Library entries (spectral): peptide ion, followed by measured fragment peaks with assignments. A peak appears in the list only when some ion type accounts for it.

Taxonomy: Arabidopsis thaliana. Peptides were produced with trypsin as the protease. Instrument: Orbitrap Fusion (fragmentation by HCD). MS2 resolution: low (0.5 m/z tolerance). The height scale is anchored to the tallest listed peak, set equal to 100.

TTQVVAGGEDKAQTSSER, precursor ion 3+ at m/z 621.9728
mz = 313.2; ab = 10.2; annotation = b3-H2O
mz = 331.1; ab = 7.7; annotation = b3
mz = 412.2; ab = 5.1; annotation = b4-H2O
mz = 430.2; ab = 29.4; annotation = b4
mz = 431.2; ab = 5.0; annotation = b4+i
mz = 478.2; ab = 7.6; annotation = y4
mz = 511.3; ab = 9.5; annotation = y9(2+) or b5-H2O
mz = 579.3; ab = 16.0; annotation = y5
mz = 604.3; ab = 9.8; annotation = y11(2+)
mz = 629.3; ab = 6.4; annotation = a7
mz = 632.8; ab = 25.7; annotation = y12(2+)
mz = 659.4; ab = 10.6; annotation = y13-H2O(2+)
mz = 668.3; ab = 71.3; annotation = y13(2+)
mz = 707.2; ab = 16.6; annotation = y6
mz = 718.1; ab = 100.0; annotation = y14(2+)
mz = 767.4; ab = 38.0; annotation = y15(2+)
mz = 778.5; ab = 29.3; annotation = y7
mz = 831.4; ab = 20.1; annotation = y16(2+)
mz = 906.5; ab = 7.0; annotation = y8
mz = 1021.5; ab = 6.8; annotation = y9
mz = 1264.6; ab = 5.2; annotation = y12
Match confidence: 0.99

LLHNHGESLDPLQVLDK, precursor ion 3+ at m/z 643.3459
mz = 262.2; ab = 36.7; annotation = y2
mz = 401.2; ab = 48.0; annotation = b7(2+)
mz = 435.8; ab = 53.0; annotation = b8-H2O(2+)
mz = 558.7; ab = 79.6; annotation = b10(2+)
mz = 602.3; ab = 31.8; annotation = y5
mz = 603.4; ab = 12.8; annotation = y5+i
mz = 607.3; ab = 16.4; annotation = b11(2+)
mz = 637.5; ab = 14.6; annotation = p-H2O(3+)
mz = 812.5; ab = 100.0; annotation = y7
mz = 888.5; ab = 15.2; annotation = b8
mz = 927.5; ab = 15.3; annotation = y8
mz = 1116.6; ab = 26.8; annotation = b10
Match confidence: 0.99

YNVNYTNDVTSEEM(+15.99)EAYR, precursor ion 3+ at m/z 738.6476
mz = 250.1; ab = 19.2; annotation = a2
mz = 278.1; ab = 100.0; annotation = b2
mz = 338.3; ab = 28.6; annotation = y2
mz = 377.3; ab = 26.5; annotation = b3
mz = 409.3; ab = 32.5; annotation = y3
mz = 491.2; ab = 22.9; annotation = b4
mz = 538.3; ab = 37.8; annotation = y4
mz = 654.3; ab = 32.2; annotation = b5
mz = 685.4; ab = 49.8; annotation = y5
mz = 686.2; ab = 15.5; annotation = y5+i
mz = 755.3; ab = 15.2; annotation = b6
mz = 814.5; ab = 83.9; annotation = y6
mz = 815.6; ab = 17.5; annotation = y6+i
mz = 943.5; ab = 38.1; annotation = y7
mz = 966.4; ab = 53.3; annotation = b8-H2O
mz = 984.5; ab = 50.4; annotation = b8
mz = 985.4; ab = 28.7; annotation = b8+i
mz = 1030.4; ab = 58.8; annotation = y8
mz = 1031.4; ab = 47.8; annotation = y8+i
mz = 1131.5; ab = 79.7; annotation = y9
mz = 1132.5; ab = 69.3; annotation = y9+i
Match confidence: 0.99

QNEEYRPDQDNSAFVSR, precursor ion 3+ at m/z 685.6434
mz = 225.2; ab = 4.2; annotation = b2-H2O
mz = 226.1; ab = 4.9; annotation = b2-NH3
mz = 262.2; ab = 3.4; annotation = y2
mz = 361.2; ab = 9.4; annotation = y3
mz = 483.2; ab = 5.5; annotation = b4-H2O
mz = 579.3; ab = 5.4; annotation = y5
mz = 618.5; ab = 3.1; annotation = y11(2+)
mz = 666.3; ab = 4.5; annotation = y6
mz = 679.9; ab = 100.0; annotation = p-H2O(3+)
mz = 778.0; ab = 10.0; annotation = y13(2+)
mz = 842.7; ab = 11.0; annotation = y14(2+)
mz = 907.0; ab = 24.7; annotation = y15(2+)
mz = 1023.5; ab = 7.0; annotation = y9
Match confidence: 0.99

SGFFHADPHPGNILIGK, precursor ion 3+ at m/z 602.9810
mz = 204.1; ab = 22.2; annotation = y2
mz = 292.2; ab = 10.5; annotation = b3
mz = 317.2; ab = 9.2; annotation = y3
mz = 324.1; ab = 25.7; annotation = b6(2+)
mz = 406.5; ab = 23.1; annotation = y8(2+)
mz = 474.9; ab = 14.9; annotation = y9(2+)
mz = 523.6; ab = 55.2; annotation = y10(2+)
mz = 548.3; ab = 9.4; annotation = a5
mz = 576.3; ab = 15.3; annotation = b5
mz = 616.2; ab = 9.4; annotation = y12(2+)
mz = 619.3; ab = 6.3; annotation = a6
mz = 632.7; ab = 9.3; annotation = b12(2+)
mz = 647.3; ab = 11.6; annotation = b6
mz = 685.1; ab = 8.1; annotation = y13(2+)
mz = 689.6; ab = 11.8; annotation = b13(2+)
mz = 714.4; ab = 7.7; annotation = y7
mz = 715.5; ab = 4.1; annotation = y7+i
mz = 744.3; ab = 4.8; annotation = b7-H2O
mz = 745.9; ab = 6.3; annotation = b14(2+)
mz = 762.3; ab = 100.0; annotation = b7
mz = 763.3; ab = 55.6; annotation = b7+i
mz = 811.5; ab = 94.2; annotation = y8
mz = 859.3; ab = 5.2; annotation = b8
mz = 996.4; ab = 7.0; annotation = b9
mz = 1045.6; ab = 4.1; annotation = y10
Match confidence: 0.99

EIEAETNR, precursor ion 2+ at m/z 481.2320
mz = 215.1; ab = 63.4; annotation = a2
mz = 225.2; ab = 24.1; annotation = b2-H2O
mz = 243.0; ab = 9.3; annotation = b2
mz = 272.1; ab = 6.8; annotation = y2-NH3
mz = 289.1; ab = 10.0; annotation = y2
mz = 354.1; ab = 10.0; annotation = b3-H2O
mz = 390.2; ab = 41.8; annotation = y3
mz = 501.1; ab = 11.6; annotation = y4-H2O
mz = 519.2; ab = 32.7; annotation = y4
mz = 520.2; ab = 5.8; annotation = y4+i
mz = 590.3; ab = 78.6; annotation = y5
mz = 591.3; ab = 30.1; annotation = y5+i
mz = 701.4; ab = 22.7; annotation = y6-H2O
mz = 719.3; ab = 100.0; annotation = y6
mz = 720.4; ab = 44.3; annotation = y6+i
Match confidence: 0.99